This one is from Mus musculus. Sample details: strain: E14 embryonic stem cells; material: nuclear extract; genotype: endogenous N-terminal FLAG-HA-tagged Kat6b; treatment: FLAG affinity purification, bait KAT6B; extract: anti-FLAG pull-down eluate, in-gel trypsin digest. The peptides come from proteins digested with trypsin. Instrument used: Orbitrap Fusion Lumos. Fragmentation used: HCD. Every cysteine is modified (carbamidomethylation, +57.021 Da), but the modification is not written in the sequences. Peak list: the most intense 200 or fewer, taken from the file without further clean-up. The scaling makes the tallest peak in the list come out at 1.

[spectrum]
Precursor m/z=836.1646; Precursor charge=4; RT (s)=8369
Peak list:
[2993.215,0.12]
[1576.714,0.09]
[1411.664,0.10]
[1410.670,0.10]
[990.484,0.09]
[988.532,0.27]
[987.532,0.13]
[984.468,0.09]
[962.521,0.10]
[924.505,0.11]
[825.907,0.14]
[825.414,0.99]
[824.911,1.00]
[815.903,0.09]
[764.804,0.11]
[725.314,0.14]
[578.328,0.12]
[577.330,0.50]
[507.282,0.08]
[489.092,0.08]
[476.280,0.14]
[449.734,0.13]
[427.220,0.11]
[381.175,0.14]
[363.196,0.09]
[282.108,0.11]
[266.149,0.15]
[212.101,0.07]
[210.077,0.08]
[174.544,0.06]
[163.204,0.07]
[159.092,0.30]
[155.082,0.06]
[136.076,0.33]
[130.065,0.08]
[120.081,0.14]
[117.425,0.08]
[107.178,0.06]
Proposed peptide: SPLEPLLETWEDPSVPPGEQTDAYLTLTSR [tentative]
Measured neutral mass: 3340.629 Da
Fragment assignments: 824.911 is y(15)²⁺, 825.414 is y(15)²⁺ isotope, 577.330 is y(5), 136.076 is imm(Y), 159.092 is imm(W), 476.280 is y(4), 381.175 is internal-PPGE, 578.328 is y(5) isotope, 924.505 is y(8), 427.220 is b(4), 1411.664 is b(12) isotope, 1410.670 is b(12), 962.521 is b(9)-H2O, 815.903 is y(15)-H2O²⁺, 363.196 is y(3), 155.082 is internal-PG